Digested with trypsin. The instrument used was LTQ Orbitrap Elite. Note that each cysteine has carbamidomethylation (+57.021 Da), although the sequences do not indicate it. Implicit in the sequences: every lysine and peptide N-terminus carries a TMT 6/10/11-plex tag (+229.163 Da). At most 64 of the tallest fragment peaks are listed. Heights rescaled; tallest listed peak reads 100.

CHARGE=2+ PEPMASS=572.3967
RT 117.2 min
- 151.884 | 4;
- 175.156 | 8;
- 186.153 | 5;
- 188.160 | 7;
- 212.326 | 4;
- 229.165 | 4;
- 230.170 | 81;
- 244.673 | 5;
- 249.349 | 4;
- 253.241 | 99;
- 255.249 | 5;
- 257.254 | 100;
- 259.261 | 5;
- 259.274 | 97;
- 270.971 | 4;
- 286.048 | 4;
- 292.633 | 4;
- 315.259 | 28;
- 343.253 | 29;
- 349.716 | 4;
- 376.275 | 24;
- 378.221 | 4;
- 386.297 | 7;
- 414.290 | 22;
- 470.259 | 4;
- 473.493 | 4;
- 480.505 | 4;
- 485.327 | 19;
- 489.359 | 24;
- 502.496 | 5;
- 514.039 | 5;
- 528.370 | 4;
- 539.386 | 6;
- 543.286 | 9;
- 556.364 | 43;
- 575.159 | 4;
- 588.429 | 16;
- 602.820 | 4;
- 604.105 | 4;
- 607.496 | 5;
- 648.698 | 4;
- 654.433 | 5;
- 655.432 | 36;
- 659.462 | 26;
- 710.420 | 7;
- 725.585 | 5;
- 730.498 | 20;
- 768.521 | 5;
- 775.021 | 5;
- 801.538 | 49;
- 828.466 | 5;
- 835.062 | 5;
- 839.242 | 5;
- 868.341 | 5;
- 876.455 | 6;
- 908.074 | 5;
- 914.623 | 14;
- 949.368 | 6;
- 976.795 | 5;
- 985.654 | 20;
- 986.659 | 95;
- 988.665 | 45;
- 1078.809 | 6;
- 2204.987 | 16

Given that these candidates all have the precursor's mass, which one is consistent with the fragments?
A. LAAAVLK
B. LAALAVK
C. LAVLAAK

A.

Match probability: 0.99
Assigned peaks:
intact tag	230.170
a1	315.259
b1	343.253
y1	376.275
a2	386.297
b2	414.290
b3	485.327
y2	489.359
a4	528.370
b4	556.364
y3	588.429
b5	655.432
y4	659.462
y5	730.498
b6	768.521
y6	801.538